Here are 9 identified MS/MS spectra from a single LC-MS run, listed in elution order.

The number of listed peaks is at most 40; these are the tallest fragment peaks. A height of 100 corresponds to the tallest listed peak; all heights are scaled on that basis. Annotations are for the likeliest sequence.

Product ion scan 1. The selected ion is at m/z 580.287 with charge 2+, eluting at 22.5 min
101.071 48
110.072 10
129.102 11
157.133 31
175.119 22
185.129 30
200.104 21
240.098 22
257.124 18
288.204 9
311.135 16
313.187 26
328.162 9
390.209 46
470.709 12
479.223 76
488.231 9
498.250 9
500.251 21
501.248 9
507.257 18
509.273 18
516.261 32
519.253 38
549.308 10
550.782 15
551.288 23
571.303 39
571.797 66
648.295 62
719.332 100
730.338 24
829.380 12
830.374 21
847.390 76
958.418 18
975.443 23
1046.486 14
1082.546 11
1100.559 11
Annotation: 719.332 (y7) | 479.223 (y9-H2O 2+) | 847.390 (y8) | 648.295 (y6) | 101.071 (Imm-Q) | 390.209 (y4) | 519.253 (y5) | 157.133 (a2) | 185.129 (b2) | 313.187 (b3) | 975.443 (y9) | 175.119 (y1) | 200.104 (int AQ) | 958.418 (y9-NH3) | 257.124 (int QQ) | 1046.486 (y10) | 829.380 (y8-H2O) | 488.231 (y9 2+) | 328.162 (int AQQ)
Suggested sequence: LAQQAEEGSAR
Match confidence: confident, 99%
Molecular formula: C46H78N16O19
From protein: Protein LYRIC (MTDH, Q86UE4)
Protein's organism: Homo sapiens
Measured neutral mass: 1158.559 Da

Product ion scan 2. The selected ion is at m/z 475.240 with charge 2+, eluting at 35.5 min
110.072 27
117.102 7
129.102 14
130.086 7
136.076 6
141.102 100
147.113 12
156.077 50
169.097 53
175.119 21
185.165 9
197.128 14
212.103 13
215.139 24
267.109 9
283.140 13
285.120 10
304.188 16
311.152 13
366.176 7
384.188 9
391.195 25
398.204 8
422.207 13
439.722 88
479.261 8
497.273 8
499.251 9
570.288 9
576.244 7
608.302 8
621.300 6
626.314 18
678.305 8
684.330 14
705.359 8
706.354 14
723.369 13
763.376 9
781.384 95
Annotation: 141.102 (a2) | 781.384 (y7) | 439.722 (y8 2+) | 169.097 (b2) | 156.077 (y1) | 110.072 (Imm-H) | 391.195 (y7 2+) | 215.139 (int TL) | 626.314 (int PNATLE) | 684.330 (y6) | 197.128 (int TL-H2O) | 283.140 (int PNA) | 212.103 (int PN) | 285.120 (y2) | 570.288 (y5) | 267.109 (y2-H2O) | 384.188 (int PNAT) | 763.376 (y7-H2O) | 499.251 (y4) | 398.204 (y3) | 497.273 (int PNATL)
Suggested sequence: APPNATLEH
Match confidence: confident, 99%
Molecular formula: C41H64N12O14
From protein: Ceramide synthase 2 (CERS2, Q96G23)
Protein's organism: Homo sapiens
Measured neutral mass: 948.465 Da

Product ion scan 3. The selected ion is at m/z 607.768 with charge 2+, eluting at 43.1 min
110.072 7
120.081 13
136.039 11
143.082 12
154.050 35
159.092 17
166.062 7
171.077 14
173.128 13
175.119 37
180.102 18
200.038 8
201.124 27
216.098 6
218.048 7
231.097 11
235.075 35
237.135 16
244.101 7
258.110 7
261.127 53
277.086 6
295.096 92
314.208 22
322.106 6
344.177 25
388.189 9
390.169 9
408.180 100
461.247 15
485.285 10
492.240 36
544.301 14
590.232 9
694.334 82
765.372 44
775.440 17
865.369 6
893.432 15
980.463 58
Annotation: 694.334 (y5) | 980.463 (y8) | 765.372 (y6) | 175.119 (y1) | 235.075 (b2) | 893.432 (y7) | 171.077 (b2-CH4SO) | 258.110 (b3-CH4SO) | 322.106 (b3)
Suggested sequence: SM(ox)SQAPYC(cam)VR
Match confidence: confident, 99%
Molecular formula: C49H79N15O17S2
From protein: 3-ketoacyl-CoA thiolase, mitochondrial (ACAA2, P42765)
Protein's organism: Homo sapiens
Measured neutral mass: 1213.521 Da

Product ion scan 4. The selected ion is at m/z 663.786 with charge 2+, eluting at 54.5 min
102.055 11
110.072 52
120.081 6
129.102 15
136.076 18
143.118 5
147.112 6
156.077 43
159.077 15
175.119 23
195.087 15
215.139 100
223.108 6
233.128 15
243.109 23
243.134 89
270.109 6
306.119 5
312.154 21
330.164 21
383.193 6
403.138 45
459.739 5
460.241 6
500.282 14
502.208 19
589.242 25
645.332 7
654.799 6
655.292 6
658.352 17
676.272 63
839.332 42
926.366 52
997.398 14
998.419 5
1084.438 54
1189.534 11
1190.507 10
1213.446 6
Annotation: 215.139 (a2) | 243.134 (b2) | 676.272 (y6) | 1084.438 (y10) | 110.072 (Imm-H) | 926.366 (y8) | 403.138 (y3) | 156.077 (y1) | 839.332 (y7) | 589.242 (y5) | 243.109 (y2) | 312.154 (b3-H2O) | 330.164 (b3) | 502.208 (y4) | 136.076 (Imm-Y) | 159.077 (int SA) | 997.398 (y9) | 102.055 (Imm-E) | 383.193 (b4-H2O)
Suggested sequence: LESASYSSVC(cam)SH
Match confidence: confident, 99%
Molecular formula: C54H83N15O22S
From protein: ATP-binding cassette sub-family C member 6 (ABCC6, O95255)
Protein's organism: Homo sapiens
Measured neutral mass: 1325.557 Da

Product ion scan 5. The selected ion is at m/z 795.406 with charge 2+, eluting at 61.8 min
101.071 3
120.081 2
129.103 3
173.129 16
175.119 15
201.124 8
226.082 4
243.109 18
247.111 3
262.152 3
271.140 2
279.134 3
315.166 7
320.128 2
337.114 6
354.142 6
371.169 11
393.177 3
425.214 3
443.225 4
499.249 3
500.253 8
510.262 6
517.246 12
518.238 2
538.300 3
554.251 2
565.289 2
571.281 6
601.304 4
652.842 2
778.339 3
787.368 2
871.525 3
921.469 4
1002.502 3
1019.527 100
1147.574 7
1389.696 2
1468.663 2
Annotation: 1019.527 (y9) | 243.109 (int NQ) | 173.129 (a2) | 175.119 (y1) | 371.169 (int NQQ) | 201.124 (b2) | 1147.574 (y10) | 315.166 (b3) | 571.281 (b5) | 510.262 (y9 2+) | 443.225 (b4) | 262.152 (y2) | 425.214 (y3) | 101.071 (Imm-Q) | 1002.502 (y9-NH3) | 538.300 (y4) | 1389.696 (y12) | 565.289 (y10-H2O 2+) | 554.251 (b5-NH3)
Suggested sequence: TVNQQPGAQQLYSR
Match confidence: confident, 99%
Molecular formula: C67H108N22O23
From protein: Protein transport protein Sec24B (SEC24B, O95487)
Protein's organism: Homo sapiens
Measured neutral mass: 1588.797 Da

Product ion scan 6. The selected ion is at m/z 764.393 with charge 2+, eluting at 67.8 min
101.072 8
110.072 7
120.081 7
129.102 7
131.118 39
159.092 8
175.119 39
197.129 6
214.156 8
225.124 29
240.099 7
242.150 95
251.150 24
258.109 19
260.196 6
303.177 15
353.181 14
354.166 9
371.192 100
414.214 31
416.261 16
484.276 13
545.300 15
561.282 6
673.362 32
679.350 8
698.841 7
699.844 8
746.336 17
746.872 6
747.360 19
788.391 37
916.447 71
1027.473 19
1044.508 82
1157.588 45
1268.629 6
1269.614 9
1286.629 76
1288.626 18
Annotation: 371.192 (b3) | 242.150 (b2) | 1044.508 (y8) | 1286.629 (y10) | 916.447 (y7) | 1157.588 (y9) | 175.119 (y1) | 788.391 (y6) | 673.362 (y5) | 225.124 (b2-NH3) | 1027.473 (y8-NH3) | 258.109 (int QE) | 416.261 (y3) | 303.177 (y2) | 545.300 (y4) | 353.181 (b3-H2O) | 484.276 (b4) | 1269.614 (y10-NH3) | 354.166 (b3-NH3) | 214.156 (a2) | 101.072 (Imm-Q) | 698.841 (y11-H2O 2+) | 240.099 (int QE-H2O) | 1268.629 (y10-H2O)
Suggested sequence: IQELQQDQELQR
Match confidence: confident, 99%
Molecular formula: C63H106N20O24
From protein: Cytochrome P450 4A11 (CYP4A11, Q02928)
Protein's organism: Homo sapiens
Measured neutral mass: 1526.771 Da

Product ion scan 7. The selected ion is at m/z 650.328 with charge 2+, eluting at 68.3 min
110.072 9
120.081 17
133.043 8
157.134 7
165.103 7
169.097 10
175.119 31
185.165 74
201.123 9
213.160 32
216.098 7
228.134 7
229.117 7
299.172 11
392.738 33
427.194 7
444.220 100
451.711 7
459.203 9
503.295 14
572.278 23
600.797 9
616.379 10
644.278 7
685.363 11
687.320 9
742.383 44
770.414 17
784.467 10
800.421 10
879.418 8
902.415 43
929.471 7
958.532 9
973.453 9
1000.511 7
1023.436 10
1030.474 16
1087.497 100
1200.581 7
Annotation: 444.220 (y4) | 1087.497 (y11) | 185.165 (a2) | 742.383 (y7) | 902.415 (y8) | 213.160 (b2) | 175.119 (y1) | 572.278 (y5) | 1030.474 (y10) | 685.363 (y6) | 299.172 (int GLQ) | 973.453 (y9) | 600.797 (y12 2+) | 459.203 (int C(cam)GLQ) | 133.043 (Imm-C(cam)) | 228.134 (int LGG) | 427.194 (y4-NH3) | 451.711 (y8 2+) | 1200.581 (y12)
Suggested sequence: VLGGAC(cam)GLQPGDR
Match confidence: confident, 99%
Molecular formula: C53H90N18O18S
From protein: Acyl-coenzyme A synthetase ACSM5, mitochondrial (ACSM5, Q6NUN0)
Protein's organism: Homo sapiens
Measured neutral mass: 1298.641 Da

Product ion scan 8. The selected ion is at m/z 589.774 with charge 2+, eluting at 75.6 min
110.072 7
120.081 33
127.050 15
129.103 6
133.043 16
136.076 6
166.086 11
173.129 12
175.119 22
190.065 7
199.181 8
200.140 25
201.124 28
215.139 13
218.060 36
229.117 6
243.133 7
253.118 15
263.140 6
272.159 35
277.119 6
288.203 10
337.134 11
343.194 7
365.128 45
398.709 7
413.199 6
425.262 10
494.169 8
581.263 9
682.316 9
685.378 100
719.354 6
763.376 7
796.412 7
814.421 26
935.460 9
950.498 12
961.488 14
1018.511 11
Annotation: 685.378 (y5) | 365.128 (b3) | 218.060 (b2) | 120.081 (Imm-F) | 814.421 (y6) | 175.119 (y1) | 133.043 (a1) | 961.488 (y7) | 337.134 (a3) | 1018.511 (y8) | 288.203 (y2) | 425.262 (y3) | 581.263 (parent-NH3 2+) | 494.169 (b4) | 343.194 (y5 2+) | 398.709 (y6-H2O 2+) | 796.412 (y6-H2O) | 190.065 (a2) | 110.072 (Imm-H) | 136.076 (Imm-Y) | 277.119 (int FE)
Suggested sequence: C(cam)GFEPYHIR
Match confidence: confident, 99%
Molecular formula: C53H75N15O14S
Measured neutral mass: 1177.533 Da

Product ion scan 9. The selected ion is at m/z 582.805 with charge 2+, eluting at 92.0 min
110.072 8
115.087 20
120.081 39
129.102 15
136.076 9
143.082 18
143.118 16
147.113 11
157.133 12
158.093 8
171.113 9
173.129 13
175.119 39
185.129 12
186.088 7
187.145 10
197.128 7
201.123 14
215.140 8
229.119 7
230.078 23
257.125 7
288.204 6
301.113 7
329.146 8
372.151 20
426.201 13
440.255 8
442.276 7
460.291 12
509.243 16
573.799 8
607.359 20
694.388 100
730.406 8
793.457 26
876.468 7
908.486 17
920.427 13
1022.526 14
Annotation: 694.388 (y6) | 175.119 (y1) | 120.081 (Imm-F) | 793.457 (y7) | 230.078 (int ND) | 115.087 (a2) | 372.151 (b4) | 607.359 (y5) | 143.082 (b2) | 908.486 (y8) | 1022.526 (y9) | 460.291 (y4) | 187.145 (int TI-CO) | 573.799 (parent-H2O 2+) | 329.146 (int NDV) | 215.140 (int TI) | 158.093 (y1-NH3) | 301.113 (int AND) | 442.276 (y4-H2O) | 257.125 (b3) | 197.128 (int TI-H2O) | 186.088 (int AN) | 288.204 (y2)
Suggested sequence: AANDVSFATIR
Match confidence: confident, 99%
Molecular formula: C50H81N15O17
From protein: Signal transducer and activator of transcription 1-alpha/beta (STAT1, P42224)
Protein's organism: Homo sapiens
Measured neutral mass: 1163.595 Da

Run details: Source organism: Homo sapiens. Recorded for this sample: method: Q Exactive, LC-MS/MS. Fragmentation mode: HCD.